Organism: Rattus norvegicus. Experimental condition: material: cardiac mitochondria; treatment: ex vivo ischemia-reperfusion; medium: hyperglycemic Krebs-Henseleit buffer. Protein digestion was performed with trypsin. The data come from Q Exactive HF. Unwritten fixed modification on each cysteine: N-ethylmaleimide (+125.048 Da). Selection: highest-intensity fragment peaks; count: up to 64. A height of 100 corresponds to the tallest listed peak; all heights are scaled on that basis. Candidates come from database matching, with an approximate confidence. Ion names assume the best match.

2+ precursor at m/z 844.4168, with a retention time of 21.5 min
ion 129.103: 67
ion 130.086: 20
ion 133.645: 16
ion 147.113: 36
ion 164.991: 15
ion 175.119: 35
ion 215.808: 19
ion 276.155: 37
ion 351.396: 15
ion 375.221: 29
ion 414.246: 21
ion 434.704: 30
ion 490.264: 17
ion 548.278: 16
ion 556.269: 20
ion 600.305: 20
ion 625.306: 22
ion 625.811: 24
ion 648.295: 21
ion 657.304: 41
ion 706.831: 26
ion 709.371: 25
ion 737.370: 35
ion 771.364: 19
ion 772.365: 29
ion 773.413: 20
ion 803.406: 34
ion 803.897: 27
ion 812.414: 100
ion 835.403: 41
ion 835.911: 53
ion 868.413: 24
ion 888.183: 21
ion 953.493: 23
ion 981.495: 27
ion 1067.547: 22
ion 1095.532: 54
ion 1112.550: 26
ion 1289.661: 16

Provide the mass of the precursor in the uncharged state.
1686.819 Da, calculated as (m/z − 1.00728) × 2.

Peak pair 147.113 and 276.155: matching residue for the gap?
Measured gap 129.042 versus residue mass 129.043: a match to glutamate (E).

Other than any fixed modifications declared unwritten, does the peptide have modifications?
Yes, specifically dioxidation on W10.

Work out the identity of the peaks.
147.113 [y1] | 276.155 [y2] | 375.221 [y3] | 414.246 [b3] | 600.305 [b5] | 737.370 [b6] | 868.413 [b7] | 434.704 [b7(2+)] | 981.495 [b8] | 1095.532 [b9] | 548.278 [b9(2+)] | 657.304 [b10(2+)] | 706.831 [b11(2+)] | 771.364 [b12(2+)] | 129.103 [y1-H2O] | 130.086 [y1-NH3] | 803.406 [y6-NH3] | 648.295 [b10-H2O(2+)] | 709.371 [a6] | 953.493 [a8] | 1067.547 [a9] | 835.403 [parent-H2O(2+)] | 835.911 [parent-NH3(2+)]

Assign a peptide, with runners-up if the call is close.
RKEGEHMINW(+31.99)VEK
Estimated probability: 90%
Alternatives: -